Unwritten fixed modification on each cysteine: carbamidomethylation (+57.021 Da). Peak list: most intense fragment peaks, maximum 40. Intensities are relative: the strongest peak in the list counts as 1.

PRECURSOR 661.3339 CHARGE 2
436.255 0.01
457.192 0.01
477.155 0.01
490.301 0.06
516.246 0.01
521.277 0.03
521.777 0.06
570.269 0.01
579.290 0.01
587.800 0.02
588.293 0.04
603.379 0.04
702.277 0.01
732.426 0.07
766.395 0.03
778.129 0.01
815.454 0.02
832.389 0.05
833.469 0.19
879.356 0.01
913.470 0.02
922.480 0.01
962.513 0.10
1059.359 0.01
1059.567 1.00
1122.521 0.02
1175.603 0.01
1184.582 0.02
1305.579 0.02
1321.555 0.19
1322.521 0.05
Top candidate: FDPETELPVFK
Reliability: 99%
Next best: none
Precursor error: -5.2 ppm; Intensity explained: 74%; Backbone bonds with an ion: 7 of 10; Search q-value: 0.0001; Precursor neutral mass: 1320.653 Da
Peak annotations:
457.19	int(PETE)
490.30	y4
521.28	y9-H2O(2+)
521.78	y9-NH3(2+)
579.29	y10-NH3(2+)
587.80	y10(2+)
603.38	y5
732.43	y6
815.45	y7-H2O
833.47	y7
962.51	y8
1059.57	y9

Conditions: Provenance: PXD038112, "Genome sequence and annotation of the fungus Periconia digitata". Sample origin: Periconia digitata. The protease here was trypsin. The peptides were measured on timsTOF Pro.